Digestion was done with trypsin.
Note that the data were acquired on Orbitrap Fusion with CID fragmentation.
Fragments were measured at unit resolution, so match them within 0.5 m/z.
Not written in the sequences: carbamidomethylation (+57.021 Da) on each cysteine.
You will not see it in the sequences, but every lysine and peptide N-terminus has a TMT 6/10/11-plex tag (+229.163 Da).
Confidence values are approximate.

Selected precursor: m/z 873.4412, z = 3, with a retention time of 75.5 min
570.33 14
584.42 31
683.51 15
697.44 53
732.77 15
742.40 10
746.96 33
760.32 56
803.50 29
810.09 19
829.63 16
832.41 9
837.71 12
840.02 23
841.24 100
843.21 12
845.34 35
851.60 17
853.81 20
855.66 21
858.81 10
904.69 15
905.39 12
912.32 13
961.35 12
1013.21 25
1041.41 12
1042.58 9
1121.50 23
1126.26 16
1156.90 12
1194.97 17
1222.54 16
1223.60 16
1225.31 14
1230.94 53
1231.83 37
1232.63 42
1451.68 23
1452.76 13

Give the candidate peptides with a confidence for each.
FCGSEKPEVITSQYNNMR
Estimated probability: 99%

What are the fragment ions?
| m/z | ion |
|---|---|
| 584.42 | b(6) 2+ |
| 697.44 | b(8) 2+ or y(5) |
| 746.96 | b(9) 2+ |
| 803.50 | b(10) 2+ |
| 810.09 | b(5) |
| 853.81 | b(11) 2+ |
| 904.69 | y(13) 2+ |
| 912.32 | y(7) |
| 961.35 | b(13) 2+ |
| 1013.21 | y(8) |
| 1041.41 | y(16) 2+ |
| 1121.50 | y(17) 2+ |
| 1126.26 | y(9) |
| 1156.90 | b(16) 2+ |
| 1222.54 | b(17) 2+ |
| 1225.31 | y(10) |
| 1451.68 | y(12) |
| 1452.76 | y(12) isotope |

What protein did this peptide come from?
Bone morphogenetic protein 1 (BMP1, P13497), residues 665 to 682.

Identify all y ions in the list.
y7, y8, y9, y10, y12, y13, y16 and y17.

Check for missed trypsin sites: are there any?
Zero.

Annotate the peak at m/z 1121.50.
The signal at m/z 1121.50 is annotated y(17) 2+: the last 17 residues (CGSEKPEVITSQYNNMR), charge 2+.